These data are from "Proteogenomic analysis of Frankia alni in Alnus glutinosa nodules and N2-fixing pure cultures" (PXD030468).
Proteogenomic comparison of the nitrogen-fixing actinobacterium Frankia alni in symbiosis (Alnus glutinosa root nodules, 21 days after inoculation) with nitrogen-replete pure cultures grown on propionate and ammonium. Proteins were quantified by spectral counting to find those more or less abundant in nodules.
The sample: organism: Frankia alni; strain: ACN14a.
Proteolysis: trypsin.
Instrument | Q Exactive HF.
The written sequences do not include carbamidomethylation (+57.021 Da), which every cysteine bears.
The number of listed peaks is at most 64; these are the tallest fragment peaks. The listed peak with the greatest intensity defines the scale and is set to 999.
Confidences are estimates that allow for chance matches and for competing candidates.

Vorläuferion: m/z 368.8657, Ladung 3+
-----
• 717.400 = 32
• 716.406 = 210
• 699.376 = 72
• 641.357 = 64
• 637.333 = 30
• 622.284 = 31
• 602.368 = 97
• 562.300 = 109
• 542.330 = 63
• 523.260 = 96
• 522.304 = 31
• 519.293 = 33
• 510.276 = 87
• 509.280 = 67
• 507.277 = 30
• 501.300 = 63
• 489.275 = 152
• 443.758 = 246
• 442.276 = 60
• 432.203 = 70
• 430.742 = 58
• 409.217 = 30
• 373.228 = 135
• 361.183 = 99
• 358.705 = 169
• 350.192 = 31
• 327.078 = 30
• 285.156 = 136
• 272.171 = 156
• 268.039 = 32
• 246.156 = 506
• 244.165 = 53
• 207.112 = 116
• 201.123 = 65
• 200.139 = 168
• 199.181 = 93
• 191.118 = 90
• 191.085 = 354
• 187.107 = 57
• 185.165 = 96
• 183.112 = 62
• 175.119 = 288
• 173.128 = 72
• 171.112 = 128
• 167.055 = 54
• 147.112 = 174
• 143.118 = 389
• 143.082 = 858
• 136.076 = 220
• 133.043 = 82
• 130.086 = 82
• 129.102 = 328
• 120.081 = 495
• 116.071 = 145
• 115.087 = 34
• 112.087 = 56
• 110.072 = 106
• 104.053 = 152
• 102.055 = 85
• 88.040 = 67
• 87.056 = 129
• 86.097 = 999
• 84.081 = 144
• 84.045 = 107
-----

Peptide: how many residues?
It contains 10 residues.

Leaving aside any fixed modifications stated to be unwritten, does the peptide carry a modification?
Negative.

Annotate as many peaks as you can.
175.12 is y1, 246.16 is y2, 361.18 is y3, 489.28 is y4, 602.37 is y5, 716.41 is y6, 358.71 is y6(2+), 443.76 is y8(2+), 509.28 is y9(2+), 699.38 is y6-NH3, 350.19 is y6-NH3(2+), 191.09 is a2, 285.16 is internal GIN, 84.08 is immonium K-NH3, 86.10 is immonium L/I, 87.06 is immonium N, 88.04 is immonium D, 104.05 is immonium M, 112.09 is immonium R-NH3

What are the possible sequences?
SMGINLKDAR (prob. 99%)